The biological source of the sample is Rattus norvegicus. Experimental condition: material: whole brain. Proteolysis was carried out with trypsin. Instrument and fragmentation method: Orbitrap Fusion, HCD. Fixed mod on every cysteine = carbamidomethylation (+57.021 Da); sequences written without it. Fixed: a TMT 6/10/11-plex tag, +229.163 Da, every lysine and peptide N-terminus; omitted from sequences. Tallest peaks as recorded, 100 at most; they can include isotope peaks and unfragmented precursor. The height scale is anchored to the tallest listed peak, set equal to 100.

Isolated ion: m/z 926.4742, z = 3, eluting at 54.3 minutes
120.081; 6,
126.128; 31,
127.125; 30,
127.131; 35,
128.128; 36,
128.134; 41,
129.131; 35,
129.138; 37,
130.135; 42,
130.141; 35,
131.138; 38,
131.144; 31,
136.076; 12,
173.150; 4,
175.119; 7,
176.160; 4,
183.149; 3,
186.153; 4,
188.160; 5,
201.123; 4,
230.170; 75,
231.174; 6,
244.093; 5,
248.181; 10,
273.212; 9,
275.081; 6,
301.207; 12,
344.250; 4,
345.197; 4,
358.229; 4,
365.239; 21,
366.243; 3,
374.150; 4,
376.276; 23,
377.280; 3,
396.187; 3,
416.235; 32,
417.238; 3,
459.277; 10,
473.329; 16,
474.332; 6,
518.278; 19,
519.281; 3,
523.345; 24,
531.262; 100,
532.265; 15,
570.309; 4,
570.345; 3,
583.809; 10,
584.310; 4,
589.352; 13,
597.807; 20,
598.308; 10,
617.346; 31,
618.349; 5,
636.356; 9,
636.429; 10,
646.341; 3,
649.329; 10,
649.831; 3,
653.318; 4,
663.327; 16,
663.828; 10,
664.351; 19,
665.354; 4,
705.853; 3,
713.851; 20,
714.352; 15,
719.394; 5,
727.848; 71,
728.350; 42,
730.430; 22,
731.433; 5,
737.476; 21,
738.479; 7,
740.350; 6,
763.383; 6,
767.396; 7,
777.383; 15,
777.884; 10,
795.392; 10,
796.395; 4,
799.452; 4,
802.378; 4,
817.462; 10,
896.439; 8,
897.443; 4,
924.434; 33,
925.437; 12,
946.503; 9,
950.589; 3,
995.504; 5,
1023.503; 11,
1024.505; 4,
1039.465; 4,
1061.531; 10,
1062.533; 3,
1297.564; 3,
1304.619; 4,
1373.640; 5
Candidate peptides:
1. SSNVLSEDQDSYLCNVTLFK: 0.99
Molecular formula: C115[13C]8H195N27[15N]2O41S
Monoisotopic mass: 2776.3995 Da
Error: +0.5 ppm
Marked peaks:
| m/z | ion |
|---|---|
| 120.081 | imm(F) |
| 126.128 | tag reporter |
| 127.125 | tag reporter |
| 127.131 | tag reporter |
| 128.128 | tag reporter |
| 128.134 | tag reporter |
| 129.131 | tag reporter |
| 129.138 | tag reporter |
| 130.135 | tag reporter |
| 130.141 | tag reporter |
| 131.138 | tag reporter |
| 131.144 | tag reporter |
| 136.076 | imm(Y) |
| 230.170 | cleaved tag |
| 231.174 | cleaved tag 13C |
| 374.150 | internal CNV |
| 376.276 | y1 |
| 377.280 | y1 13C |
| 518.278 | b3 |
| 519.281 | b3 13C |
| 523.345 | y2 |
| 589.352 | a4 |
| 617.346 | b4 |
| 618.349 | b4 13C |
| 636.429 | y3 |
| 730.430 | b5 |
| 731.433 | b5 13C |
| 737.476 | y4 |
| 738.479 | y4 13C |
| 799.452 | b6-H2O |
| 817.462 | b6 |
| 946.503 | b7 |
| 950.589 | y6 |
| 1061.531 | b8 |
| 1062.533 | b8 13C |
| 1304.619 | b10 |
| 1373.640 | b11-H2O |